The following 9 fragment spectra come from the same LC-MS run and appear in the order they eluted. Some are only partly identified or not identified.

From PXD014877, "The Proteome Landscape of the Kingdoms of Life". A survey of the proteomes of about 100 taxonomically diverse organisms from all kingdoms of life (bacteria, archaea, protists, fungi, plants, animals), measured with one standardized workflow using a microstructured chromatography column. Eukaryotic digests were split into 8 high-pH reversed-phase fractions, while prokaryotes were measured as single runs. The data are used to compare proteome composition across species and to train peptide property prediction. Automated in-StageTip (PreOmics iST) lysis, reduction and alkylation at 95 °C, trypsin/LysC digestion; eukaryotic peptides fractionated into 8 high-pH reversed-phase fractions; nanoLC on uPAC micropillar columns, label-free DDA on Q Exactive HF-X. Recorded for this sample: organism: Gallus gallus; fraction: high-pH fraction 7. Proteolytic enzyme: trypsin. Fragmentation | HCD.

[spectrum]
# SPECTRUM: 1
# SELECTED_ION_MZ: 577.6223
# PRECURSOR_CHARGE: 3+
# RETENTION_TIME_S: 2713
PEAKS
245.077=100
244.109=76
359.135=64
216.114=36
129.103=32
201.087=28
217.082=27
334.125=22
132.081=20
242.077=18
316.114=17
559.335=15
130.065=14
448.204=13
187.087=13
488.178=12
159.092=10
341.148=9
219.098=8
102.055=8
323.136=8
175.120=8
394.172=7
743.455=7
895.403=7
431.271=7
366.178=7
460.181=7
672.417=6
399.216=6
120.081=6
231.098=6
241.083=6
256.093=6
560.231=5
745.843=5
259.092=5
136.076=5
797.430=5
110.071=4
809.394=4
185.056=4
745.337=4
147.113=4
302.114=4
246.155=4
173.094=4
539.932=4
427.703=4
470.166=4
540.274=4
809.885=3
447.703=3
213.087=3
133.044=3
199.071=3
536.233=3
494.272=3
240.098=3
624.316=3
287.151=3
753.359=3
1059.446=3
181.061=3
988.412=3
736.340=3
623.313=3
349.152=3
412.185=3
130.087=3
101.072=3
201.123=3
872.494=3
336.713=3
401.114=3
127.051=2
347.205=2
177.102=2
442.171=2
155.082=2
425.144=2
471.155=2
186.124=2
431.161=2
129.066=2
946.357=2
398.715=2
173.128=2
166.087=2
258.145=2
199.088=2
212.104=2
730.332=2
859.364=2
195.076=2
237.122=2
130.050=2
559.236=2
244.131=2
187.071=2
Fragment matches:
mz,ion
101.072,imm(Q)
102.055,imm(E)
175.120,y1
246.155,y2
336.713,y5 2+
431.271,y3
539.932,y13 3+
559.335,y4
672.417,y5
730.332,b6
736.340,y12-H2O 2+
743.455,y6
745.337,y12 2+
745.843,y12 2+ isotope
809.394,y13 2+
859.364,b7
872.494,y7
988.412,b8
1059.446,b9
Hits:
- IKEEDDEEALQK[+57.0215]AR: 40%

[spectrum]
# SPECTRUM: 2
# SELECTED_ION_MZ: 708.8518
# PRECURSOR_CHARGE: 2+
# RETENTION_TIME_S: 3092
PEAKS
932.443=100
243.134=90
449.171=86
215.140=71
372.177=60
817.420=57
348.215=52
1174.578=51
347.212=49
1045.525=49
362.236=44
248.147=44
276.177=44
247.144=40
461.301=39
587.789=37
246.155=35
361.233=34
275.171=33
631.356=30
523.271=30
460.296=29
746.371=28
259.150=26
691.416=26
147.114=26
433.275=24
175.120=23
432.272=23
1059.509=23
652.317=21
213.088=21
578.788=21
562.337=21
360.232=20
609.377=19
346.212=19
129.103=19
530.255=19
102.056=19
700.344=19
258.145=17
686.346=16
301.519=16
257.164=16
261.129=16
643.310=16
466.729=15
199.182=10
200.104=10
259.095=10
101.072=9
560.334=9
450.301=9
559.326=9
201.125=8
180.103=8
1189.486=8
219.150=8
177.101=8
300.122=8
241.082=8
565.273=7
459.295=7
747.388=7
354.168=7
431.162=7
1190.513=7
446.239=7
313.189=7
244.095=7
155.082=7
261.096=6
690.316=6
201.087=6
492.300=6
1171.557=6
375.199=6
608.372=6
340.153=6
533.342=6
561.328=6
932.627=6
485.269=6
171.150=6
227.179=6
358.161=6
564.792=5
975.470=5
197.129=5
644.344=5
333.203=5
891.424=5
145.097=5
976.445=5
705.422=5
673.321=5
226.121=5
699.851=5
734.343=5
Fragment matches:
mz,ion
102.056,imm(E)
175.120,y1
215.140,a2
243.134,b2
246.155,y2
340.153,internal ELD-H2O
354.168,b3-H2O
358.161,internal ELD
372.177,b3
375.199,y3
446.239,y4
466.729,y8 2+
485.269,b4
523.271,y9 2+
578.788,y10-H2O 2+
587.789,y10 2+
631.356,y5
643.310,y11-H2O 2+
652.317,y11 2+
699.851,parent-H2O 2+
700.344,parent-NH3 2+
746.371,y6
817.420,y7
932.443,y8
1045.525,y9
1171.557,b10
1174.578,y10
Hits:
- LEELDADK[+57.0215]AEAR: 75%

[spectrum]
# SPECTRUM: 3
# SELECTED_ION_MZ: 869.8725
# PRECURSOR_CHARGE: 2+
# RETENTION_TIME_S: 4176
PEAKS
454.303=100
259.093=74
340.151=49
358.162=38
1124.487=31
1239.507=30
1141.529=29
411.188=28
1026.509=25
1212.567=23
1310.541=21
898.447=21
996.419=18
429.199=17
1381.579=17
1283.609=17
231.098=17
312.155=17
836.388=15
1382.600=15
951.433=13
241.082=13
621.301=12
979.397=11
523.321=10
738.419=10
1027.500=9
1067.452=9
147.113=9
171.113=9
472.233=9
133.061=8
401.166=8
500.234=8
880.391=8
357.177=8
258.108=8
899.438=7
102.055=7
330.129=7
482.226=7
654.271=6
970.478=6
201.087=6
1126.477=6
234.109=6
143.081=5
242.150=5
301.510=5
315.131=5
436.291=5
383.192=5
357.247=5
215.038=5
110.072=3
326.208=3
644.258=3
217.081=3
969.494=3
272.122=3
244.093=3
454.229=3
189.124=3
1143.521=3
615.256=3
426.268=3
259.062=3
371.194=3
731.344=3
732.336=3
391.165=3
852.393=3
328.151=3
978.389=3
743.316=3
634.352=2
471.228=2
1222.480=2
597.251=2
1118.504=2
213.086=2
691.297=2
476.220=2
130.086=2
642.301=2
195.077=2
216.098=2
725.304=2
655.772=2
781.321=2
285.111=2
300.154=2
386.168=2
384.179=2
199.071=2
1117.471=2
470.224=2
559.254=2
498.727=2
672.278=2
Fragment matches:
mz,ion
102.055,a1
130.086,y1-NH3
143.081,internal AA
147.113,y1
171.113,internal VA
216.098,internal SQ
231.098,a2
241.082,b2-H2O
242.150,internal VAA
244.093,internal ADG
258.108,internal AAD
259.093,b2
300.154,internal EVA
315.131,internal AADG
340.151,b3-H2O
357.177,internal VAAD
357.247,y3
358.162,b3
371.194,internal EVAA
411.188,b4-H2O
429.199,b4
436.291,y4-H2O
454.303,y4
482.226,b5-H2O
500.234,b5
523.321,y5-H3PO4
597.251,b6-H2O
615.256,b6
621.301,y5
642.301,y13-H3PO4 2+
654.271,b7-H2O
655.772,y12 2+
672.278,b7
691.297,y13 2+
725.304,b8-H2O
731.344,y6-H2O
732.336,y6-NH3
738.419,y7-H3PO4
743.316,b8
836.388,y7
898.447,y8-H3PO4
969.494,y9-H3PO4
979.397,y8-NH3
996.419,y8
1026.509,y10-H3PO4
1067.452,y9
1124.487,y10
1141.529,y11-H3PO4
1212.567,y12-H3PO4
1222.480,y11-NH3
1239.507,y11
1283.609,y13-H3PO4
1310.541,y12
1381.579,y13
Hits:
- EEVAADGAC[+57.0215]SQS[+79.9663]PPLK: 99%
Formula: C68H112N19O30PS; Error: +1.4 ppm; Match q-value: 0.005; Protein: Propionate--CoA ligase (ACSS2, A0A8V0ZV64)

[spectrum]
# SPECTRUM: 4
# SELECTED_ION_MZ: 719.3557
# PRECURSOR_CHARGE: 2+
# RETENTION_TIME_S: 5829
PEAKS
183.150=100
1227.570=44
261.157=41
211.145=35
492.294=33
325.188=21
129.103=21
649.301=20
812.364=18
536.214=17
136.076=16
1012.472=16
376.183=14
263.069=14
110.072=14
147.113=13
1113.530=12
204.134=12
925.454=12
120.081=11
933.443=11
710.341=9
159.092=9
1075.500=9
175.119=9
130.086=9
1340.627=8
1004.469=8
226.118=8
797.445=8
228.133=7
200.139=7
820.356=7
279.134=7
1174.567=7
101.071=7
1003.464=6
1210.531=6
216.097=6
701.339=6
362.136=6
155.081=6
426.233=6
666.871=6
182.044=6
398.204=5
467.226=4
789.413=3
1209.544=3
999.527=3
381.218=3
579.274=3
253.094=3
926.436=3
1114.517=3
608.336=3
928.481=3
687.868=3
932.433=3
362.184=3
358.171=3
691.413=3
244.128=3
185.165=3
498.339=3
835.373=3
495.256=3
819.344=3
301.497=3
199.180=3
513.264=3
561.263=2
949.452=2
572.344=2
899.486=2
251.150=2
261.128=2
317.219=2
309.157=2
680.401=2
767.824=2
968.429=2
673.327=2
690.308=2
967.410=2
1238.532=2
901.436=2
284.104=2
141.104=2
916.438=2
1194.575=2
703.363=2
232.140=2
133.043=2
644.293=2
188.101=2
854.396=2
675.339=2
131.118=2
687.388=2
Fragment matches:
mz,ion
129.103,y1-H2O
130.086,y1-NH3
133.043,imm(C(cam))
136.076,imm(Y)
147.113,y1
183.150,a2
188.101,internal NT-CO
200.139,internal IN-CO
211.145,b2
216.097,internal NT
228.133,internal IN
244.128,y2-NH3
261.157,y2
325.188,b3
358.171,y3-H2O
376.183,y3
426.233,b4
495.256,b5-H2O
513.264,b5
536.214,y4
608.336,b6-H2O
649.301,y5
710.341,parent-H2O 2+
789.413,b7
812.364,y6
925.454,y7
1012.472,y8
1113.530,y9
1209.544,y10-H2O
1210.531,y10-NH3
1227.570,y10
Hits:
- PINTSLYLC[+57.0215]DNK: 90%
Formula: C62H100N16O21S; Error: -0.1 ppm

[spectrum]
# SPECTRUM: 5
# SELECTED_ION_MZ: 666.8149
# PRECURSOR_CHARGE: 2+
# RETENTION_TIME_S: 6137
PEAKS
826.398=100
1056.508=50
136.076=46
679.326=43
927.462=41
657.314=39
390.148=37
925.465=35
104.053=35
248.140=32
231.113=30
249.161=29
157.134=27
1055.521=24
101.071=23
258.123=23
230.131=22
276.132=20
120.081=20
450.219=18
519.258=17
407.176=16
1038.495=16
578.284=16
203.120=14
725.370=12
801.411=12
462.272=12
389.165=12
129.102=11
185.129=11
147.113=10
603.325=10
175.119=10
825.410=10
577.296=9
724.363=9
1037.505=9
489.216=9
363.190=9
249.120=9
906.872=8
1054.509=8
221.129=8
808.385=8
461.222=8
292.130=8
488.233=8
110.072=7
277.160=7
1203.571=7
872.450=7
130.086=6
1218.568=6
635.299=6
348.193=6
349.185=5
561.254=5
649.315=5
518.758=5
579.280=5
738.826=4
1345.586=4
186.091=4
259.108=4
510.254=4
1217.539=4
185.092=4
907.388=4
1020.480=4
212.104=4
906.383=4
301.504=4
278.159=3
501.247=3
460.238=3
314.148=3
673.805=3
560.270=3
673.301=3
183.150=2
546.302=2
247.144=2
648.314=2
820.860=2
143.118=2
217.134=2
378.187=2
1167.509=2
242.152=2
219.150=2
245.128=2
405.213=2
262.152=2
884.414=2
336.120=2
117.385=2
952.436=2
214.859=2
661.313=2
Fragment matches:
mz,ion
101.071,a1
104.053,imm(M)
120.081,imm(F)
129.102,y1-H2O
130.086,y1-NH3
147.113,y1
219.150,internal VF-CO
247.144,internal VF
248.140,a2
258.123,b2-H2O
259.108,b2-NH3
276.132,b2
348.193,internal VFT
363.190,y3
378.187,internal FMV
389.165,b3-H2O
390.148,b3-NH3
407.176,b3
450.219,y4
488.233,b4-H2O
489.216,b4-NH3
560.270,y5-H2O
561.254,y5-NH3
578.284,y5
635.299,b5-H2O
657.314,parent-H2O 2+
661.313,y6-H2O
679.326,y6
808.385,y7-H2O
826.398,y7
925.465,y8
952.436,b8-NH3
1038.495,y9-H2O
1056.508,y9
1167.509,b10-H2O
1203.571,y10
Hits:
- QFMVFTQSSEK as its M+1 isotope: 90%
Formula: C59H90N14O19S; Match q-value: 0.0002; Protein: DCN1-like protein 1 (DCUN1D1, Q5ZKU1)

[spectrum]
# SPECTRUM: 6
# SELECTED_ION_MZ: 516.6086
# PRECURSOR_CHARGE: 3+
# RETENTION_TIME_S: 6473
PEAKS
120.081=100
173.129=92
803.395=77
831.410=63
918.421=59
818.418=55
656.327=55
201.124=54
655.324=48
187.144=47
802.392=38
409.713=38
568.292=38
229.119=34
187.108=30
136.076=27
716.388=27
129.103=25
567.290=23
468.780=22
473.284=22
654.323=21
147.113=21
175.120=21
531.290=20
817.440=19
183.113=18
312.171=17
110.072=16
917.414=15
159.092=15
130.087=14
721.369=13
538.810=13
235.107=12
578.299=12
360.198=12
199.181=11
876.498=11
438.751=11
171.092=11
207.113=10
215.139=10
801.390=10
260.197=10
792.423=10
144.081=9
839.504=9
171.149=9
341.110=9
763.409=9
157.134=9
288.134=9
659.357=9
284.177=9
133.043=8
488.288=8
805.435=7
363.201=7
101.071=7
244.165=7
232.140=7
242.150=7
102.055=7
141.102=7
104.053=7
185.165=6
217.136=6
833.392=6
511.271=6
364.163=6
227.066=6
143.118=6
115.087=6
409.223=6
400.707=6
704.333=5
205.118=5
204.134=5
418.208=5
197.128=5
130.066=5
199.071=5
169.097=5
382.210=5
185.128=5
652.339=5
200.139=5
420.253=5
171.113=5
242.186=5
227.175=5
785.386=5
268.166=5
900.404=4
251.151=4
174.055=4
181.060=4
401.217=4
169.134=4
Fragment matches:
mz,ion
102.055,a1
129.103,y1-H2O
130.087,y1-NH3
133.043,imm(C(cam))
147.113,y1
187.108,y2-NH3
204.134,y2
227.066,b2-H2O
341.110,b3-H2O
364.163,y3
382.210,y6 2+
438.751,y7 2+
488.288,y8 2+
538.810,y9 2+
578.299,y5
763.409,y6
876.498,y7
Hits:
- EDNLTVLK[+57.0215]TIC[+57.0215]GK: 40%

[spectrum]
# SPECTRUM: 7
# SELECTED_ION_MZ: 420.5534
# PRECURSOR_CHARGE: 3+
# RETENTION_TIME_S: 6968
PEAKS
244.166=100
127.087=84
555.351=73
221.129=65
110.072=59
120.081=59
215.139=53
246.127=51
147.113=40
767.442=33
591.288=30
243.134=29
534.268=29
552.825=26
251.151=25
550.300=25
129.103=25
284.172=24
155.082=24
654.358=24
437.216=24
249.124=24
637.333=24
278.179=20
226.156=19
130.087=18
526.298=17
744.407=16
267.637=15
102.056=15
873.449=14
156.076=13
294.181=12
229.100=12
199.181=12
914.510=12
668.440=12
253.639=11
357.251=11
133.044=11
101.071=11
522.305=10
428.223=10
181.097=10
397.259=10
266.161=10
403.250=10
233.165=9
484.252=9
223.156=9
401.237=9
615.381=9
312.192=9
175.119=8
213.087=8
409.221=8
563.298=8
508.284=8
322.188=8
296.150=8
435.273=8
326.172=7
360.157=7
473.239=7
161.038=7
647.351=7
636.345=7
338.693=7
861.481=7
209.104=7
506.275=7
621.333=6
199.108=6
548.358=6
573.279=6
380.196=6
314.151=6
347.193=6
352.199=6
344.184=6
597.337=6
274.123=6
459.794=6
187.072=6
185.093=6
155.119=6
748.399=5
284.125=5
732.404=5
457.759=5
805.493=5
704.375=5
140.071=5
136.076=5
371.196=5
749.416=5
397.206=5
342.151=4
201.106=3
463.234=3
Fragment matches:
mz,ion
102.056,imm(E)
110.072,imm(H)
120.081,imm(F)
129.103,y1-H2O
130.087,y1-NH3
133.044,a1
147.113,y1
246.127,a2
274.123,b2
322.188,internal LHA
347.193,y3
428.223,y7-H2O 2+
484.252,y4
597.337,y5
744.407,y6
873.449,y7
Hits:
- C[+57.0215]IIEFLHAEK: 99%
Formula: C57H90N14O16S; Error: +0.3 ppm; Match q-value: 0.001; Protein: Serine/threonine-protein kinase VRK1 (VRK1, A0A8V0YTL9)

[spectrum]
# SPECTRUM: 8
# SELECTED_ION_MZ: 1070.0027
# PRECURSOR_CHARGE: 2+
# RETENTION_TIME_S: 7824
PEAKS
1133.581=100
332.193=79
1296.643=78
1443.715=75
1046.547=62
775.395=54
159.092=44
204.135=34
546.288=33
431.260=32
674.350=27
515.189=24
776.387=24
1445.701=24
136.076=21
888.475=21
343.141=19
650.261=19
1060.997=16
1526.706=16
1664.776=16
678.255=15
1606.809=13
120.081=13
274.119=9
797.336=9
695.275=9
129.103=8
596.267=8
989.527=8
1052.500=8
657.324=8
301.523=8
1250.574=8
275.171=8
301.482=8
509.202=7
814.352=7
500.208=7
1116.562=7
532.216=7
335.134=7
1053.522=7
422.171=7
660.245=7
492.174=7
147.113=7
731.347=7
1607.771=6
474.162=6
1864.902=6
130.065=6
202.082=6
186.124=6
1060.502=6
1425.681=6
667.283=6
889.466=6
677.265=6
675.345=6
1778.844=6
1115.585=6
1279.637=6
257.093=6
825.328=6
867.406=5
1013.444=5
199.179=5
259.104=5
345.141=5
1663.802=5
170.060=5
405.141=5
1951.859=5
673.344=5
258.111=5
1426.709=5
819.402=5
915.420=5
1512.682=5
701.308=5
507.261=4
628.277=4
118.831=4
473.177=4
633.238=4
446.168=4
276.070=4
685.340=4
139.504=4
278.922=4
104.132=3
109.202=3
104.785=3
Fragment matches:
mz,ion
120.081,imm(F)
129.103,y1-H2O
136.076,imm(Y)
147.113,y1
159.092,imm(W)
186.124,y2-H2O
202.082,internal SN
204.135,y2
259.104,internal SNG
274.119,b2
275.171,y3
332.193,y4
335.134,internal NGY
343.141,b3-H2O
345.141,internal TQD
431.260,y5
515.189,b5-NH3
532.216,b5
546.288,y6
657.324,y7-NH3
667.283,a6
674.350,y7
677.265,b6-H2O
678.255,b6-NH3
695.275,b6
775.395,y8
825.328,b7-NH3
888.475,y9
989.527,y10
1046.547,y11
1116.562,y12-NH3
1133.581,y12
1296.643,y13
1443.715,y14
1663.802,y16
Hits:
- WSSNGYFYSGTITQDVGAGK as its M+1 isotope: 90%
Formula: C96H136N24O32; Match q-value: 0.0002; Protein: TP53-binding protein 1 (TP53BP1, A0A8V0X611)

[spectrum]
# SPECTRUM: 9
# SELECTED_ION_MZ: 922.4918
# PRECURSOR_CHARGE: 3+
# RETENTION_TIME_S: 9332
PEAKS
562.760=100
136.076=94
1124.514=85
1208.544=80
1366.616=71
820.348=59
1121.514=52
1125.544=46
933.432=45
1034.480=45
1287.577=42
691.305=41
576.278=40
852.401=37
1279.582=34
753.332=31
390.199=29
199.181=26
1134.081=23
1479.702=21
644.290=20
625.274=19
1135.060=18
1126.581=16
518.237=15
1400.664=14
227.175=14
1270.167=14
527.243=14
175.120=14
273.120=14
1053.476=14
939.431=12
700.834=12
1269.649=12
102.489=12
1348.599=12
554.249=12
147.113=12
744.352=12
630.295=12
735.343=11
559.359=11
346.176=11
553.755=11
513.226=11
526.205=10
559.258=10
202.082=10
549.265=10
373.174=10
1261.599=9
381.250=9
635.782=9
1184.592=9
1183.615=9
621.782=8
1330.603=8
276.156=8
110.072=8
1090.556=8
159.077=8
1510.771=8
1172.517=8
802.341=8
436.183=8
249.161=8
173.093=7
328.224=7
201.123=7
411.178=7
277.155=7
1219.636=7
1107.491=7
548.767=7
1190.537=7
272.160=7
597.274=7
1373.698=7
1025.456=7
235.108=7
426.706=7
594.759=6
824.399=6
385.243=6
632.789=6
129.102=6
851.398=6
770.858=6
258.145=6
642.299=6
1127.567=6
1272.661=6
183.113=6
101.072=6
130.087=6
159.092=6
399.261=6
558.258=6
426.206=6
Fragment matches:
mz,ion
101.072,imm(Q)
110.072,imm(H)
175.120,y1
199.181,a2
227.175,b2
328.224,b3
381.250,b4-H2O
399.261,b4
559.359,y5
1090.556,y20 2+
1134.081,y21 2+
1183.615,y22 2+
1269.649,y24 2+
1272.661,y12
1373.698,y13
1510.771,y14
Hits:
- LITAVSNNTVQIHTFPEGAPDGILTR as its M+1 isotope: 90%
Formula: C122H198N34O39; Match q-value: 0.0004; Protein: WD repeat and HMG-box DNA-binding protein 1 (WDHD1, A0A1D5PDL4)